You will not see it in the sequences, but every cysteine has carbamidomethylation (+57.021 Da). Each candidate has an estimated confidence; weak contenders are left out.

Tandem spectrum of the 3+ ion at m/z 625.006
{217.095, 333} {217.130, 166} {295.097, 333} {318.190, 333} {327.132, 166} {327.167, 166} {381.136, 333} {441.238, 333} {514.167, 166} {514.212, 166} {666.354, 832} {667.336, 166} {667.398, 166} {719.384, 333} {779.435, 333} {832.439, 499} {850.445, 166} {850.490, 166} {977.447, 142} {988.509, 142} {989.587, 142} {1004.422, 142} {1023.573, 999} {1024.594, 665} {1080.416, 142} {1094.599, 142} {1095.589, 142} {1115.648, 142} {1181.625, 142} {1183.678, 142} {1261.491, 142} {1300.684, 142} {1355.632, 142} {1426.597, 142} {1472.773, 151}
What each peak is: {"441.238": "y3", "666.354": "y5", "779.435": "y6", "1023.573": "y8", "1094.599": "y9", "1181.625": "y10", "850.445": "b8", "832.439": "b8-H2O"}
Ranking:
1) VFAINFSAPFIPQFFK [fairly high, 90%]
Mods: none
Formula: C96H133N19O20
Monoisotopic mass: 1871.9974 Da
Explained intensity: 38%
Cleavages seen: 6 of 15
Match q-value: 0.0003
Observed mass: 1871.996 Da

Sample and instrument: Experimental condition: organism: Schwanniomyces etchellsii; strain: CECT 11406; material: yeast cells. Enzyme: trypsin. Analysis was carried out on TripleTOF 6600+.